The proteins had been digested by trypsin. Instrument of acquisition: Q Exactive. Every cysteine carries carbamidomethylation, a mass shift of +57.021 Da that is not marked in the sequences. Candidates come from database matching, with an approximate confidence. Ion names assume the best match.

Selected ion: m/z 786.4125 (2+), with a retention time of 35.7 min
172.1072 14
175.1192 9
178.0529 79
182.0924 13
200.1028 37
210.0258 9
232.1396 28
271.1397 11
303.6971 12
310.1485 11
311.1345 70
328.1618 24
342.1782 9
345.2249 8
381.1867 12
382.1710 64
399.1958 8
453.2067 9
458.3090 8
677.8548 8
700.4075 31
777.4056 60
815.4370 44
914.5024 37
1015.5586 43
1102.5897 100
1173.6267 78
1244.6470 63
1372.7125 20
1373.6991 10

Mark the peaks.
mz,ion
175.1192,y1 +R
232.1396,y2 +G
345.2249,y3 +L
458.3090,y4 +L
700.4075,y6 +NQ
815.4370,y7 +D
914.5024,y8 +V
1015.5586,y9 +T
1102.5897,y10 +S
1173.6267,y11 +A
1244.6470,y12 +A
1372.7125,y13 +Q
200.1028,b2 +QA
328.1618,b3 +Q
399.1958,b4 +A
677.8548,y13-H2O^2+
182.0924,b2-H2O
310.1485,b3-H2O
311.1345,b3-NH3
381.1867,b4-H2O
382.1710,b4-NH3
453.2067,b5-NH3
172.1072,a2
777.4056,p-H2O^2+
271.1397,internal AQA
342.1782,internal AQAA

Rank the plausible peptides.
QAQAASTVDNQLLGR
Est. probability: 0.99

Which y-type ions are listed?
y1, y2, y3, y4, y6, y7, y8, y9, y10, y11, y12 and y13.

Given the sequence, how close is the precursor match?
A theoretical m/z of 786.4104 puts the error at +2.6 ppm.

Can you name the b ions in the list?
b2, b3 and b4.